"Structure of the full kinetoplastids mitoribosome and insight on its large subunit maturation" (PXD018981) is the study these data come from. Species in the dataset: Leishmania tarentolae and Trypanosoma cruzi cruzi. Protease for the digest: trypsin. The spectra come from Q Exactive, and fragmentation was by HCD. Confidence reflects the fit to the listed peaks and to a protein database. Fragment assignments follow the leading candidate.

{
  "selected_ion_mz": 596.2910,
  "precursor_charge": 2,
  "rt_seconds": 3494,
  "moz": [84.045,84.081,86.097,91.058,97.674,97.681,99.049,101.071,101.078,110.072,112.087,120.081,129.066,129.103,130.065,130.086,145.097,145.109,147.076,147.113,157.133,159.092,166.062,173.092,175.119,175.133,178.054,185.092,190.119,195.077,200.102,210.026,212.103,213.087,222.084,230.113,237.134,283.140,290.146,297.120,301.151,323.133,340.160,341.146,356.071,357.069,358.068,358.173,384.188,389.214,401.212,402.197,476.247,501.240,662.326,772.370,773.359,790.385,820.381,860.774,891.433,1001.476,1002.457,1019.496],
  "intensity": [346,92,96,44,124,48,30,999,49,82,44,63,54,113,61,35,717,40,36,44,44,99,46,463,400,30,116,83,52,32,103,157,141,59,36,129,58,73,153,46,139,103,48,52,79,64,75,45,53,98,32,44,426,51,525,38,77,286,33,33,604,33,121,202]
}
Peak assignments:
y1: 175.119
y2: 290.146
y3: 389.214
y4: 476.247
y5: 662.326
y6: 790.385
y7: 891.433
y8: 1019.496
b2: 173.092
b3: 301.151
b4: 402.197
y6-H2O: 772.370
y6-NH3: 773.359
y8-H2O: 1001.476
y8-NH3: 1002.457
y8-H2O++: 501.240
b3-H2O: 283.140
b4-H2O: 384.188
a2: 145.097
AQ internal: 200.102
QT-H2O internal: 212.103
QT internal: 230.113
QTQ-H2O internal: 340.160
QTQ internal: 358.173
immonium Q-NH3: 84.045
immonium Q: 101.071
immonium R-NH3: 112.087
immonium W: 159.092
Assignment: TAQTQWSVDR
P(correct): 0.99
Alternative assignments: none
Elemental formula: C50H78N16O18 | Matched intensity: 74% | Backbone bonds with an ion: 8 of 9 | Source protein: Uncharacterized protein (LtaPh_2315100, A0A640KIB6) | Location: 696-705 | Taxon: Leishmania tarentolae